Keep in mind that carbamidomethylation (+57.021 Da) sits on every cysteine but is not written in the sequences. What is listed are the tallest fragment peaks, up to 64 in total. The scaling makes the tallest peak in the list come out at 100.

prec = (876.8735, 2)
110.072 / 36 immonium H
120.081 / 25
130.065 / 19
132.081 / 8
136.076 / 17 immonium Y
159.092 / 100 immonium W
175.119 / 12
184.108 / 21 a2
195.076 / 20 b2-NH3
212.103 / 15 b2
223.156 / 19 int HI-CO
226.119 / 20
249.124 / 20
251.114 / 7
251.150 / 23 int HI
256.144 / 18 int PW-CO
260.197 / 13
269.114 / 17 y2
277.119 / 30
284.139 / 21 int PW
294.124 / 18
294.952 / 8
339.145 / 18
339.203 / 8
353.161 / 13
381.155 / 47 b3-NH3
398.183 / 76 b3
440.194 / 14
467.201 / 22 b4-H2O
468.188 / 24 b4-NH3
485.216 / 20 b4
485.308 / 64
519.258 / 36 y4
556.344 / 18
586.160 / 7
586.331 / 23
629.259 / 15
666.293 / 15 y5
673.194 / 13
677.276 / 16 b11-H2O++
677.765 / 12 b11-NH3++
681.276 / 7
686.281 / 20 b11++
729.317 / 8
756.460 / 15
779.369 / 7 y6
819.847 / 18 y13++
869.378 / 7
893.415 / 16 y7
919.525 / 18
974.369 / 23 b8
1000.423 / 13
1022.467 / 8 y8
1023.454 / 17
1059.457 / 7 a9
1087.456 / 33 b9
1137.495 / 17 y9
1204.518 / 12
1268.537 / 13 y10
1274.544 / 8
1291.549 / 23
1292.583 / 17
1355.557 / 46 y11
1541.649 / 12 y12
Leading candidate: NPWSMDENLM(ox)HISY
Posterior probability: 99%
Elemental formula: C76H109N19O25S2
Calculated monoisotopic mass: 1751.7283 Da
Intensity explained: 61%
Source protein: Argininosuccinate synthase (ASS1, P00966)
Precursor neutral mass: 1751.732 Da
Stretches of unproven order: S13-Y14

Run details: Species: Homo sapiens. Spectra were acquired by HCD fragmentation.